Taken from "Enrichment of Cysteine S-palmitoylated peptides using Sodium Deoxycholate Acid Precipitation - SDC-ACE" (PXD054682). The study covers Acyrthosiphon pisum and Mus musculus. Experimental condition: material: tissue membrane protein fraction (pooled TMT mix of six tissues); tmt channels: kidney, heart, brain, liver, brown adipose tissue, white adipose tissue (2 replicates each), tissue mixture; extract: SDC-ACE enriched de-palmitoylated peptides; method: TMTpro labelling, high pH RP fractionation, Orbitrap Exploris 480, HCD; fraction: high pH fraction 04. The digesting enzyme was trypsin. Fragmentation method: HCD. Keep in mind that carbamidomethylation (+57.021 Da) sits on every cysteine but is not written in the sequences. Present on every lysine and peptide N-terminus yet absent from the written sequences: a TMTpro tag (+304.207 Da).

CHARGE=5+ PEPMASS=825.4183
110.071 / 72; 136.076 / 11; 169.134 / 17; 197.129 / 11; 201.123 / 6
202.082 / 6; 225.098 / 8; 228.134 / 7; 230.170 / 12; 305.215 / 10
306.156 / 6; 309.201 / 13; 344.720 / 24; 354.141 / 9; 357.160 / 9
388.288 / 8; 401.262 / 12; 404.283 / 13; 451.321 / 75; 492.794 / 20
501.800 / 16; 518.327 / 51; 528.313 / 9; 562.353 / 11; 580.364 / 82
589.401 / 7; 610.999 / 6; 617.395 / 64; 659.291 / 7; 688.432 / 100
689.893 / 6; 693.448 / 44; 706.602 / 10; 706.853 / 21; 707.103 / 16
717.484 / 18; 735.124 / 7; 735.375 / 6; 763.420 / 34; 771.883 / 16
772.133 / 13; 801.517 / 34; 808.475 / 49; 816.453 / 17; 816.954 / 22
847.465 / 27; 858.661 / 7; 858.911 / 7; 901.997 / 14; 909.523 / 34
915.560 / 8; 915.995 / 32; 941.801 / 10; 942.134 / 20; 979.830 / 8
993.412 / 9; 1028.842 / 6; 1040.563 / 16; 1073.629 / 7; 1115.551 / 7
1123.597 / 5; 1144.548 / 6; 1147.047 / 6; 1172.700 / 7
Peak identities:
451.321: y1
580.364: y2
693.448: y3
808.475: y4
909.523: y5
1040.563: y6
1147.047: y17++
404.283: b1
518.327: b2
617.395: b3
688.432: b4
801.517: b5
915.560: b6
1073.629: b8
1172.700: b9
763.420: b12++
847.465: b14++
915.995: b15++
610.999: b15+++
941.801: b24+++
562.353: y2-H2O
1123.597: y7-CH4SO
706.853: y9-NH3++
689.893: b11-H2O++
589.401: a3
169.134: PV-CO internal
197.129: PV internal
202.082: NS internal
225.098: SH internal
228.134: LN internal
306.156: PAH internal
354.141: SHE internal
357.160: PVC internal
110.071: immonium H
305.215: whole tag
942.134: b24+++ 13C
Best match: VNVALNSAVSHEPAHPVCPESHGEIM[Oxidation]MTDLEK 95%
Mods: oxidation on M26
Molecular formula: C164[13C]14H286N44[15N]4O57S3
Mass error: +2.0 ppm
Matched intensity: 74%
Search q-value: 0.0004
Species: Mus musculus
Order not fixed by the main ion series: S7-A8, S10-E12, P13-A14, P16-E24, I25-M26